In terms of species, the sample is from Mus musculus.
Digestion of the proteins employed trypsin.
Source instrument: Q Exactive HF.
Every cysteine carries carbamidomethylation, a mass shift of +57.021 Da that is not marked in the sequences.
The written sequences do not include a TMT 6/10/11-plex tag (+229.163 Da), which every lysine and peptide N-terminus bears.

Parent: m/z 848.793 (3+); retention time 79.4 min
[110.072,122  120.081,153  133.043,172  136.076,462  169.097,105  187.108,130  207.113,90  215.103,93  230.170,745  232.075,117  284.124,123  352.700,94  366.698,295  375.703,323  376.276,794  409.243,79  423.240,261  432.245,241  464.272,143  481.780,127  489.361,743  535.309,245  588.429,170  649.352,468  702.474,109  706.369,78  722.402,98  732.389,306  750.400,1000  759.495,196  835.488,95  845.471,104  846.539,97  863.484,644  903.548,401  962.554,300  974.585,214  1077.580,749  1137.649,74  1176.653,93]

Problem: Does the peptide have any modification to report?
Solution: No reportable modification.

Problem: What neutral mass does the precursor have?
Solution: 2543.357 Da, where the mass equals 3 times (m/z − 1.00728).

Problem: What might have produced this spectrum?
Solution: SFANTLVDVCAYAGSGNVLK
How sure: high
Runners-up: -

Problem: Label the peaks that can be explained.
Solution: imm. F 120.081, imm. C(cam) 133.043, imm. Y 136.076, int. VD-CO 187.108, int. VD 215.103, cleaved tag 230.170, int. CA 232.075, y1 376.276, b2 464.272, y2 489.361, b3 535.309, y3 588.429, b4 649.352, y4 702.474, a5 722.402, b5-H2O 732.389, b5 750.400, y5 759.495, a6 835.488, b6-H2O 845.471, b6 863.484, y7 903.548, b7 962.554, y8 974.585, b8 1077.580, y9 1137.649, b9 1176.653

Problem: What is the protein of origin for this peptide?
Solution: 26S proteasome non-ATPase regulatory subunit 2 (Psmd2, Q8VDM4), residues 589 to 608.

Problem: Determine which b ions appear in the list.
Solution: b2, b3, b4, b5, b6, b7, b8 and b9.

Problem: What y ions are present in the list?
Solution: y1, y2, y3, y4, y5, y7, y8 and y9.